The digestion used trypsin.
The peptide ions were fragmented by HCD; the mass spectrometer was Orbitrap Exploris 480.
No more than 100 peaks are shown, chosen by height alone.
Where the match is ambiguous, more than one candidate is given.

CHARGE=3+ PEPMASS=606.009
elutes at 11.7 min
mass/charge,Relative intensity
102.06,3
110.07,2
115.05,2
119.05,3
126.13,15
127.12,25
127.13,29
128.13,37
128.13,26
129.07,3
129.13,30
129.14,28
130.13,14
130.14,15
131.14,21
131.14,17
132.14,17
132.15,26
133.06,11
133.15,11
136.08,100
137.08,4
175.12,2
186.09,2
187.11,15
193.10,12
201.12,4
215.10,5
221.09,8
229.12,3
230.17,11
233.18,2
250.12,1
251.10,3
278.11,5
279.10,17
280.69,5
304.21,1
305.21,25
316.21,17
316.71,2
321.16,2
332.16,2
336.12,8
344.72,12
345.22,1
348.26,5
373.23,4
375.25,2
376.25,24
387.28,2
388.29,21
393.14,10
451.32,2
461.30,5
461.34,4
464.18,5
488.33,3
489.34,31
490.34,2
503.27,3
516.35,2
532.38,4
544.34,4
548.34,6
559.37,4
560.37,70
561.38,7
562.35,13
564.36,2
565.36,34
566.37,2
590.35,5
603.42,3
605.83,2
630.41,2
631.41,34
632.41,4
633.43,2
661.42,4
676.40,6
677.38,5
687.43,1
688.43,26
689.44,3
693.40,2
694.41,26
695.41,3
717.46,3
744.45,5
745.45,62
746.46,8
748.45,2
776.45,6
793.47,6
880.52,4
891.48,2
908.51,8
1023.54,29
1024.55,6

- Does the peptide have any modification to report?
  Yes, record a TMTpro tag on the N-terminus and a TMTpro tag on K11.

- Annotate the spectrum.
  imm. E 102.06
y1-18 115.05
reporter ion 126.13
reporter ion 127.12
reporter ion 127.13
reporter ion 128.13
reporter ion 128.13
int AG 129.07
reporter ion 129.13
reporter ion 129.14
reporter ion 130.13
reporter ion 130.14
reporter ion 131.14
reporter ion 131.14
reporter ion 132.14
reporter ion 132.15
reporter ion 133.15
imm. Y 136.08
imm. Y+i 137.08
int AGG 186.09
int DV-28 187.11
int GY-28 193.10
int VE-28 201.12
int DV 215.10
int GY 221.09
int VE 229.12
int YD-28 251.10
int GGY 278.11
int YD 279.10
tag ion 305.21
int GYD 336.12
a1 348.26
b1 376.25
int GGYD 393.14
a2 461.34
b2 489.34
b2+i 490.34
a3 532.38
int EK[TMTpro]-18 544.34
y2-17 548.34
b3 560.37
b3+i 561.38
int EK[TMTpro] 562.35
y2 565.36
y2+i 566.37
a4 603.42
b4 631.41
b4+i 632.41
int VEK[TMTpro] 661.42
y3-18 676.40
y3-17 677.38
b5 688.43
b5+i 689.44
y3 694.41
y3+i 695.41
a6 717.46
b6 745.45
b6+i 746.46
y4-17 776.45
y4 793.47
a7 880.52
y5-17 891.48
b7 908.51
b8 1023.54
b8+i 1024.55

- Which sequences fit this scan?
  [TMTpro]-ALAAGGYDVEK[TMTpro]N
Match confidence: very strong
Also possible: none

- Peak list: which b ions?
  b1, b2, b3, b4, b5, b6, b7 and b8.

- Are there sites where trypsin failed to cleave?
  Missed sites: 1, after K11.